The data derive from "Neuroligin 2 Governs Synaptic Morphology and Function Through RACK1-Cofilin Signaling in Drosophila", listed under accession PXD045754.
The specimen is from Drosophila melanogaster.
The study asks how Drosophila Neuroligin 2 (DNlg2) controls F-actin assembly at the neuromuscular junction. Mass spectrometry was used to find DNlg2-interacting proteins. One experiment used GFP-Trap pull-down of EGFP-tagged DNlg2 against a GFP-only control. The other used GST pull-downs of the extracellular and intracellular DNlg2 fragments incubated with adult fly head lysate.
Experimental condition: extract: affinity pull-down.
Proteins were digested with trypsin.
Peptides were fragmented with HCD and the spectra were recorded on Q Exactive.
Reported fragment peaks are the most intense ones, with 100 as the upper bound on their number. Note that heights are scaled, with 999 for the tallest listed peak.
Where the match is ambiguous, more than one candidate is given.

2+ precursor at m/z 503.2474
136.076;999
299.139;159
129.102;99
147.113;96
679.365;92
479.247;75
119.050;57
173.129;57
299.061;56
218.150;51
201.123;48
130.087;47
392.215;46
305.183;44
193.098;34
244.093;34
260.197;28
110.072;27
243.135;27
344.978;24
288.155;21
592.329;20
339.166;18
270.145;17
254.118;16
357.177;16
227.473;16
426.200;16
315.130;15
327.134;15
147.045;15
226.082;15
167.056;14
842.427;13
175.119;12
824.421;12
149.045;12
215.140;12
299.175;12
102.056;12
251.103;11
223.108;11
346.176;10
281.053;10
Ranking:
- YYSISSSAK [0.99]
Modified residues: none; Monoisotopic mass: 1004.4815 Da; Matched intensity: 76%; Cleavages seen: 8 of 8; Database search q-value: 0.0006; Neutral mass: 1004.480 Da
Peaks accounted for:
immonium Y 136.076
a2 299.139
y1-18 129.102
y1 147.113
y7 679.365
y5 479.247
y2 218.150
y2-17 201.123
y1-17 130.087
y4 392.215
y3 305.183
y3-17 288.155
y6 592.329
b2 327.134
y8 842.427
y8-18 824.421
YS internal 251.103
YS-28 internal 223.108